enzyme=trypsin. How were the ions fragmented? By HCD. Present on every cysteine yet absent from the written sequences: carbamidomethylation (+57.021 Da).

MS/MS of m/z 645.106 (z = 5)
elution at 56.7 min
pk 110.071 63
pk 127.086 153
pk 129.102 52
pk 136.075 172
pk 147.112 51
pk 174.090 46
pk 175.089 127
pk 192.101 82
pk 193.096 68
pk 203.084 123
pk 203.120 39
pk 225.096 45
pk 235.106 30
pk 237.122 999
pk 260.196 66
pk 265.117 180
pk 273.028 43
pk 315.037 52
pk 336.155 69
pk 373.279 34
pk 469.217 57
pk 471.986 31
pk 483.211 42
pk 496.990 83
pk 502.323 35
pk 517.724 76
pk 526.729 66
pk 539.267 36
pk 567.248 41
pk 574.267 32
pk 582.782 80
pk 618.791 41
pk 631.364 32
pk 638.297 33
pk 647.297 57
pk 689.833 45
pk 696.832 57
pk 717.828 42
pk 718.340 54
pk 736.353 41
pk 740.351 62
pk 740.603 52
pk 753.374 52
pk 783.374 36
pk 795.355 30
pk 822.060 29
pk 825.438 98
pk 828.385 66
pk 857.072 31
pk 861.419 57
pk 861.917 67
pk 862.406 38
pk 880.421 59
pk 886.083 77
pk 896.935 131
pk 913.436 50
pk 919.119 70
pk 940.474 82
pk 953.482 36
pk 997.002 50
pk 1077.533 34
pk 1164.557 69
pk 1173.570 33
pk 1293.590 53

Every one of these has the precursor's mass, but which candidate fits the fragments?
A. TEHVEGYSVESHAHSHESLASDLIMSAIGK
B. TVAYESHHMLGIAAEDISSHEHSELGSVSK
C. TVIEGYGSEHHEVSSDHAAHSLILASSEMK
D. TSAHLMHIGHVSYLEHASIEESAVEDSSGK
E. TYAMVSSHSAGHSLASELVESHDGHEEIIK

(E)

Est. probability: 0.99
Interpreted peaks: 110.071 (imm(H)); 129.102 (y1-H2O); 136.075 (imm(Y)); 147.112 (y1); 175.089 (internal-AM-CO); 203.084 (internal-AM); 225.096 (internal-SH); 235.106 (internal-YA); 237.122 (a2); 260.196 (y2); 265.117 (b2); 336.155 (b3); 373.279 (y3); 502.323 (y4); 539.267 (y9²⁺); 574.267 (y10-NH3²⁺); 582.782 (y10²⁺); 631.364 (y5); 638.297 (y11-H2O²⁺); 647.297 (y11²⁺); 696.832 (y12²⁺); 753.374 (y13²⁺); 825.438 (y7); 857.072 (y24³⁺); 861.419 (y15²⁺); 861.917 (y15²⁺+i); 886.083 (y25³⁺); 896.935 (y16²⁺); 919.119 (y26³⁺); 940.474 (y8); 953.482 (y17²⁺); 997.002 (y18²⁺); 1077.533 (y9); 1164.557 (y10); 1293.590 (y11)